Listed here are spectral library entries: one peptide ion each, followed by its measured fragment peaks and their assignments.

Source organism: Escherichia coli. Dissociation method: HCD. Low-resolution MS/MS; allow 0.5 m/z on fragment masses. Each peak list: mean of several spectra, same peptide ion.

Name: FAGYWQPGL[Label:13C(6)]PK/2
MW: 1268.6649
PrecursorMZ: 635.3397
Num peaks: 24
249.19 13
276.19 31 b3+
292.16 3
378.27 2
379.22 4
389.16 2
393.32 2
407.22 5
424.16 3
450.22 3
478.24 6
517.38 100 y5+
518.34 21 y5+ isotope
603.31 2
617.31 3
627.46 9
628.44 18 y6-NH3+
735.34 4 b6-H2O+
785.43 3
803.40 4
1020.56 3
1051.60 52 y9+
1122.61 14 y10+
1123.60 7 b10+
Chance of being right: 0.99